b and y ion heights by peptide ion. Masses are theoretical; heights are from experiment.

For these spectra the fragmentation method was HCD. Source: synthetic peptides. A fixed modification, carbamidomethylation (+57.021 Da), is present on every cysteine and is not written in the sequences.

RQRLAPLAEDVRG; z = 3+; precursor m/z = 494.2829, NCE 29
221.14	20	b(3)++
313.20	30	b(5)++
331.21	589	y(3)
428.73	20	y(8)++
446.24	10	y(4)
453.79	10	b(8)++
518.31	30	b(9)++
575.28	20	y(5)
575.82	999	b(10)++
625.35	20	b(11)++
646.32	40	y(6)
856.45	20	y(8)

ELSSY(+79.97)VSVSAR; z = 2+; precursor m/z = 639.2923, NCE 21
175.12	50	y(1)
243.13	180	b(2)
246.16	50	y(2)
330.17	50	b(3)
333.19	490	y(3)
417.20	10	b(4)
432.26	110	y(4)
474.71	350	y(8)++
518.23	999	y(9)++
519.29	400	y(5)
574.77	50	y(10)++
618.36	350	y(6)
660.23	40	b(5)
759.30	40	b(6)
861.39	170	y(7)
945.40	20	b(8)
948.42	200	y(8)
1035.45	410	y(9)

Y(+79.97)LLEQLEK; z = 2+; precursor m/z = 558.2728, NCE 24
147.11	130	y(1)
276.16	110	y(2)
357.12	480	b(2)
380.22	40	y(6)++
389.24	90	y(3)
436.76	20	y(7)++
470.21	130	b(3)
517.30	180	y(4)
599.25	50	b(4)
646.34	579	y(5)
727.31	40	b(5)
759.42	999	y(6)
840.39	50	b(6)
872.51	70	y(7)
969.43	60	b(7)

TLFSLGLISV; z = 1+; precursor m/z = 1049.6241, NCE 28
205.12	91	y(2)
215.14	348	b(2)
318.20	91	y(3)
362.21	182	b(3)
449.24	318	b(4)
562.32	212	b(5)
619.34	772	b(6)
732.43	999	b(7)
845.51	726	b(8)
932.55	484	b(9)

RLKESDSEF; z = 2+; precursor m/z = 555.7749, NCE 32
166.09	919	y(1)
270.19	260	b(2)
365.20	280	b(6)++
398.29	240	b(3)
408.71	340	b(7)++
473.24	819	b(8)++
527.33	320	b(4)
614.36	230	b(5)
729.39	999	b(6)
816.42	509	b(7)
945.46	869	b(8)

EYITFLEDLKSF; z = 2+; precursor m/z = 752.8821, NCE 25
166.09	180	y(1)
253.12	380	y(2)
293.11	719	b(2)
381.21	310	y(3)
406.20	230	b(3)
494.30	120	y(4)
507.24	150	b(4)
550.29	40	y(9)++
606.83	50	y(10)++
609.32	190	y(5)
654.31	60	b(5)
670.34	40	b(11)++
688.36	30	y(11)++
738.37	460	y(6)
767.40	100	b(6)
851.45	659	y(7)
896.44	40	b(7)
998.52	569	y(8)
1011.47	100	b(8)
1099.57	999	y(9)
1124.55	120	b(9)
1212.65	330	y(10)
1252.65	40	b(10)
1339.68	60	b(11)

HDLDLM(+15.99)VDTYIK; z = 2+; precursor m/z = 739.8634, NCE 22
147.11	260	y(1)
253.09	999	b(2)
260.20	190	y(2)
366.18	250	b(3)
423.26	90	y(3)
481.20	340	b(4)
524.31	490	y(4)
528.74	100	b(9)++
594.29	130	b(5)
610.27	50	b(10)++
639.33	100	y(5)
666.81	60	b(11)++
671.33	30	y(11)++
738.40	110	y(6)
741.32	140	b(6)
840.39	90	b(7)
885.44	130	y(7)
955.42	330	b(8)
998.52	200	y(8)
1056.47	100	b(9)
1113.55	210	y(9)
1219.53	200	b(10)
1226.63	490	y(10)
1332.61	190	b(11)
1341.66	290	y(11)

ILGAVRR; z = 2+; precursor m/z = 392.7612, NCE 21
175.12	360	y(1)
227.18	370	b(2)
279.68	180	y(5)++
284.20	80	b(3)
331.22	40	y(2)
336.22	490	y(6)++
430.29	80	y(3)
501.33	40	y(4)
558.35	999	y(5)
610.40	260	b(6)
671.43	170	y(6)